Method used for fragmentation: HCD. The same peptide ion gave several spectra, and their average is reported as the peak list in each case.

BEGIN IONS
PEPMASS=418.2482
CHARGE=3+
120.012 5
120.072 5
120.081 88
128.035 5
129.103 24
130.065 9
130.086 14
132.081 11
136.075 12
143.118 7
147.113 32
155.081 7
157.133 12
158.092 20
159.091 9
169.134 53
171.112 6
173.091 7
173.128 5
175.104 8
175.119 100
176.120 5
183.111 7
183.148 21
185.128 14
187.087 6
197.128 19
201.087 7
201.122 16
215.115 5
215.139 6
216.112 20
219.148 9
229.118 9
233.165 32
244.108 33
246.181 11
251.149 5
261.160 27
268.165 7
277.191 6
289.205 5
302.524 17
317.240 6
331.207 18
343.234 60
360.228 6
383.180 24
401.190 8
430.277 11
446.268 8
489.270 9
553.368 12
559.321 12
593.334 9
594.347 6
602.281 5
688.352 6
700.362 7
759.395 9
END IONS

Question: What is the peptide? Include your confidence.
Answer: LFVEPNPIPVK, 99%

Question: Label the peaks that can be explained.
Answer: 120.081: immonium F, 129.103: y1-18, 130.086: y1-17, 147.113: y1, 233.165: a2, 246.181: y2, 261.160: b2, 277.191: y5^2, 343.234: y3, 360.228: b3, 489.270: b4, 553.368: y5, 700.362: b6

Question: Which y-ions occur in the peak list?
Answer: y1, y2, y3 and y5.